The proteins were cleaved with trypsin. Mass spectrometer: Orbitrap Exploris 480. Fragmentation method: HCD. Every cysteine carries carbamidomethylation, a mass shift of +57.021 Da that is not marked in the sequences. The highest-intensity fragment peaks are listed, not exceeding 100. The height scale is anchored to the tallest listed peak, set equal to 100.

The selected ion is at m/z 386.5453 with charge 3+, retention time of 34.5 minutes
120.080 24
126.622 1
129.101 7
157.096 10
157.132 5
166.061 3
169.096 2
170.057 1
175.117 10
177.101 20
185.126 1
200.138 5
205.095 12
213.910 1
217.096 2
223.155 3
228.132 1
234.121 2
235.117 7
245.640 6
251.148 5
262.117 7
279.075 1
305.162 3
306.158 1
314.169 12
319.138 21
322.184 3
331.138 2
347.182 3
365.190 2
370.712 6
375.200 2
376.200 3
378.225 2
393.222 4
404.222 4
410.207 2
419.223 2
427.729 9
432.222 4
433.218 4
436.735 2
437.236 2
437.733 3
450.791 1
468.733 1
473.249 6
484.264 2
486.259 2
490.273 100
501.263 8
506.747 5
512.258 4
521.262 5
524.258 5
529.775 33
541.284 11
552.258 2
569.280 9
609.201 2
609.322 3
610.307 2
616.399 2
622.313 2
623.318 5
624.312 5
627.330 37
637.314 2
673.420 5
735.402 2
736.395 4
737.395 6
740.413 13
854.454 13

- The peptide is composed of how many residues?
  Number of residues: 10.

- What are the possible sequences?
  VGFNLHPAFR
Reliability: high, 99%

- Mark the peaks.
  175.117 y1, 322.184 y2, 393.222 y3, 490.273 y4, 245.640 y4²⁺, 627.330 y5, 314.169 y5²⁺, 740.413 y6, 370.712 y6²⁺, 854.454 y7, 427.729 y7²⁺, 501.263 y8²⁺, 529.775 y9²⁺, 157.096 b2, 473.249 y4-NH3, 610.307 y5-NH3, 419.223 y7-NH3²⁺, 521.262 y9-NH3²⁺, 410.207 b8-NH3²⁺, 129.101 a2, 169.096 internal PA, 177.101 internal GF-CO, 200.138 internal NL-CO, 205.095 internal GF, 223.155 internal LH-CO, 228.132 internal NL, 234.121 internal FN-CO, 235.117 internal HP, 251.148 internal LH, 262.117 internal FN, 319.138 internal GFN, 365.190 internal NLH, 375.200 internal FNL, 432.222 internal GFNL, 512.258 internal FNLH, 120.080 immonium F